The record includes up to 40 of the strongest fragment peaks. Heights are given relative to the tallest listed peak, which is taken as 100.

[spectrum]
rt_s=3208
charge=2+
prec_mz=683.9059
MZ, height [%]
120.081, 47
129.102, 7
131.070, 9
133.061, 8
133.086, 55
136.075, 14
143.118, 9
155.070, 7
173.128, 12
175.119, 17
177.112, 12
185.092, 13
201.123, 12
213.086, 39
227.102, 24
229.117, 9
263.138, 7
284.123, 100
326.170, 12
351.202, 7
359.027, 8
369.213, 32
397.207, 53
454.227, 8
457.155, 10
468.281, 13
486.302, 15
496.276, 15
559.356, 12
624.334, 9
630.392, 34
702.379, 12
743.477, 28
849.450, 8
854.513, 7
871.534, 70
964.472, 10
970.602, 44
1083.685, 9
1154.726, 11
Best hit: PDALVQIASLAIR (confidence 99%)
Theoretical neutral mass: 1365.7980 Da; Share of listed intensity explained: 64%; Cleavages seen: 8 of 12; Observed mass: 1365.797 Da
Labelled peaks: 284.123 b3; 871.534 y8; 397.207 b4; 970.602 y9; 213.086 b2; 630.392 y6; 369.213 a4; 743.477 y7; 175.119 y1; 496.276 b5; 468.281 a5; 185.092 a2; 173.128 int(SL-CO); 559.356 y5; 201.123 int(SL); 1154.726 y11; 1083.685 y10; 624.334 b6; 854.513 y8-NH3

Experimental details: This sample is of Arabidopsis thaliana origin. Sample details: material: anthers; time: flower stage 12-15; genotype: QQS overexpression (35S:QQS-Flag); extract: anti-FLAG immunoprecipitation. Protein cleavage by trypsin. Tandem mass spectra were obtained on LTQ by means of HCD fragmentation.